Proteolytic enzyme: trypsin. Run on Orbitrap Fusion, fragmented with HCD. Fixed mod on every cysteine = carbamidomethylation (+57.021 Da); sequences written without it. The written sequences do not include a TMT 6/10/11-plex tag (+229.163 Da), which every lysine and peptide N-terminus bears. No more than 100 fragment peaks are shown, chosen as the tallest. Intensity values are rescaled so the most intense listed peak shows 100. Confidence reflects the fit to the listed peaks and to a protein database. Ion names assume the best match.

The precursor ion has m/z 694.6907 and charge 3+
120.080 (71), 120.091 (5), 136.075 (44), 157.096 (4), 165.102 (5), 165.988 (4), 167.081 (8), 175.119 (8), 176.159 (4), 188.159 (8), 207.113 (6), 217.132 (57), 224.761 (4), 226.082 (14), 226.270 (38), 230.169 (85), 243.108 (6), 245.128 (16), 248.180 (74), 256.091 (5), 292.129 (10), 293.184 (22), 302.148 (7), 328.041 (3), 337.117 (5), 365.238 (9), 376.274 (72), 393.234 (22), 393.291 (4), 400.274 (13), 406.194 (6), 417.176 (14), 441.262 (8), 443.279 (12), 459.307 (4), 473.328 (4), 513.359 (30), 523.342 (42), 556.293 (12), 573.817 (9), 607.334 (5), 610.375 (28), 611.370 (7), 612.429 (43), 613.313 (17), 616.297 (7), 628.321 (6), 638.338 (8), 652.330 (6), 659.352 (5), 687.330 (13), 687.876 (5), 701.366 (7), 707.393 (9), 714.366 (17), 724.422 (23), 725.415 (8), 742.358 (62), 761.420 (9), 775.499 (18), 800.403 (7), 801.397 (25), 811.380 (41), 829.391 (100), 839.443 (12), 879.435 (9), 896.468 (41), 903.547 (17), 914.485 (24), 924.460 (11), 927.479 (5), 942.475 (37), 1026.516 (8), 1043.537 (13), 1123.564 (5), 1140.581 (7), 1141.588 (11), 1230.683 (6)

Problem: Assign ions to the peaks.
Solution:
b5	829.391
tag ion	230.169
y1	376.274
imm(F)	120.080
b4	742.358
int(PF-CO)	217.132
imm(Y)	136.075
y2	523.342
b5-H2O	811.380
y6	896.468
b6	942.475
y3	610.375
a5	801.397
a6	914.485
y4	724.422
b1	393.234
a4	714.366
b3	613.313
int(PF)	245.128
int(PFGD)	417.176
y7	1043.537
b2	556.293
y5	839.443
b6-H2O	924.460
y6-NH3	879.435
a1	365.238
y4-NH3	707.393
y7-NH3	1026.516
int(PFG)	302.148
y8	1140.581
y8-NH3	1123.564

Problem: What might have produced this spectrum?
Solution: YYGESLPFGDNSFK
Reliability: very strong

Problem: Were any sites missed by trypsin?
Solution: Zero missed sites.